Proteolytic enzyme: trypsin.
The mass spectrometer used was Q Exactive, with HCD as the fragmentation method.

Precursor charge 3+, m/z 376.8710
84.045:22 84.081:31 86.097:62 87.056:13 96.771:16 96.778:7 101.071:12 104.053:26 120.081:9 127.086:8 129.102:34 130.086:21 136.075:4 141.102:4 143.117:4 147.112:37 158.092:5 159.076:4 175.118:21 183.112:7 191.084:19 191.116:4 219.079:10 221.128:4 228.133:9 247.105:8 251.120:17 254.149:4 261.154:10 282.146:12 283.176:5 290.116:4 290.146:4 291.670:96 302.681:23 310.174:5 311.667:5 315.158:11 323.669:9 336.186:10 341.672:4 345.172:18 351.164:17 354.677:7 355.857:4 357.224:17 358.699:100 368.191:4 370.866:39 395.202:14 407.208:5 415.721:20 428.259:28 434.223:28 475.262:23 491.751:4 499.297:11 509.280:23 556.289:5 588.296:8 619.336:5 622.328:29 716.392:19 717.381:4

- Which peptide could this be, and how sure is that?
  #1 QGLNPK(cam)TGEK (0.90)

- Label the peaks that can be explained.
  84.05 [Imm-E-H2O]; 84.08 [Imm-K-NH3]; 86.10 [Imm-L/I]; 87.06 [Imm-N]; 101.07 [a1]; 129.10 [y1-H2O]; 130.09 [y1-NH3]; 147.11 [y1]; 158.09 [a2]; 282.15 [b3-NH3]; 310.17 [y5²⁺]; 358.70 [y6²⁺]; 370.87 [p-H2O³⁺]; 395.20 [b4-H2O]; 407.21 [y7-NH3²⁺]; 415.72 [y7²⁺]; 434.22 [y4]; 491.75 [b9²⁺]; 619.34 [y5]; 716.39 [y6]

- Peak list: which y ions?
  y1, y4, y5, y6 and y7.